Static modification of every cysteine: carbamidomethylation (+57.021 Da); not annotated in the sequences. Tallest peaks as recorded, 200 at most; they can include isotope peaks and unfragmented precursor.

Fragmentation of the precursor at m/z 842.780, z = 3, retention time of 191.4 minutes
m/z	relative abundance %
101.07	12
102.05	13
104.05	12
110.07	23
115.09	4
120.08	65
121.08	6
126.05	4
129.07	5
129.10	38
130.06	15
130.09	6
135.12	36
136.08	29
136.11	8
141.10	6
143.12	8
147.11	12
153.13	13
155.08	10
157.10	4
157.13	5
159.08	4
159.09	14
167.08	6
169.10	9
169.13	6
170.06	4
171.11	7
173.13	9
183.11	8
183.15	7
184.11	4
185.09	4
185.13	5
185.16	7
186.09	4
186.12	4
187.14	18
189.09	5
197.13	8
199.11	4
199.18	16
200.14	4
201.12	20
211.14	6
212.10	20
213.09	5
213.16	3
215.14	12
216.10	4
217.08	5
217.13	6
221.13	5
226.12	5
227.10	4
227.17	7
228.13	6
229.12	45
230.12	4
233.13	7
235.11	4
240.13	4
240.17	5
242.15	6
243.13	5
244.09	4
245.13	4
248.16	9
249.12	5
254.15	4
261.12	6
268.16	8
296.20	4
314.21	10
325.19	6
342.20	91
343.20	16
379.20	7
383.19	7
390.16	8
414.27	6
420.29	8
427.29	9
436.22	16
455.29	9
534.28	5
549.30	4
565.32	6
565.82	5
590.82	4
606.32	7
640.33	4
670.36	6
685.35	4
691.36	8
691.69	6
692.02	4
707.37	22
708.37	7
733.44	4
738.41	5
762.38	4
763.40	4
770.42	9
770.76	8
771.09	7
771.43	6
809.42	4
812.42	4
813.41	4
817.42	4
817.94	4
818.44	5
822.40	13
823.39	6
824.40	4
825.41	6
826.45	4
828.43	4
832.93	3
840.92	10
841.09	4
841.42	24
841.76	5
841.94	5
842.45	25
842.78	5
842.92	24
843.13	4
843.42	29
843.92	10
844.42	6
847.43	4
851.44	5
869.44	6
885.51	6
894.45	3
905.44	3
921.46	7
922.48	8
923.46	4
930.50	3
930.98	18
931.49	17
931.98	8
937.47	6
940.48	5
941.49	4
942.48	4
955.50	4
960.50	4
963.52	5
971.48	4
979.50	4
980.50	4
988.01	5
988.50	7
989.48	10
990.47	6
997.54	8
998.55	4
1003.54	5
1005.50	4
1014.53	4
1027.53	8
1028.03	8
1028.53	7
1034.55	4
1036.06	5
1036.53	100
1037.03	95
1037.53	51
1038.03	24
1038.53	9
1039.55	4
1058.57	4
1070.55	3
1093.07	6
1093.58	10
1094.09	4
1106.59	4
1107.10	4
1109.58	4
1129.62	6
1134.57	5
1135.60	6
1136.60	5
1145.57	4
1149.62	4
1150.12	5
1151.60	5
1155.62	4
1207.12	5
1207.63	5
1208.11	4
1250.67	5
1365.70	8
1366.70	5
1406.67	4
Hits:
* IDIIPNPQ[Deamidated]ERTLTLVDTGIGMTK (95%)
Modifications: deamidation on Q8
Bond coverage: 18 of 22
Protein match: Heat shock protein HSP 90-beta (HSP90AB1, P08238)
Protein positions: 73-95
Taxon: Homo sapiens
Order not fixed by the main ion series: P7-Q8, E9-L12
Fragment matches: 102.05 immonium E, 104.05 immonium M, 129.10 y(1)-H2O, 130.09 y(1)-NH3, 147.11 y(1), 201.12 a(2), 228.13 internal GIG, 229.12 b(2), 230.12 b(2) iso1, 248.16 y(2), 314.21 a(3), 325.19 internal IPN, 342.20 b(3), 343.20 b(3) iso1, 379.20 y(3), 427.29 a(4), 436.22 y(4), 455.29 b(4), 549.30 y(5), 606.32 y(6), 707.37 y(7), 708.37 y(7) iso1, 809.42 y(15)-NH3++, 817.94 y(15)++, 818.44 y(15)++ iso1, 822.40 y(8), 842.78 precursor+++, 921.46 y(9), 922.48 y(17)-NH3++, 930.98 y(17)++, 931.49 y(17)++ iso1, 979.50 y(18)-NH3++, 988.01 y(18)++, 1027.53 y(19)-H2O++, 1028.03 y(19)-H2O++ iso1, 1028.53 y(19)-H2O++ iso2, 1034.55 y(10), 1036.53 y(19)++, 1037.03 y(19)++ iso1, 1037.53 y(19)++ iso2, 1038.03 y(19)++ iso3, 1093.07 y(20)++, 1093.58 y(20)++ iso1, 1094.09 y(20)++ iso2, 1135.60 y(11), 1136.60 y(11) iso1, 1149.62 y(21)++, 1150.12 y(21)++ iso1, 1207.12 y(22)++, 1207.63 y(22)++ iso1

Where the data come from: In terms of species, the sample is from Homo sapiens. Proteolysis was carried out with trypsin. The spectra were recorded with HCD fragmentation.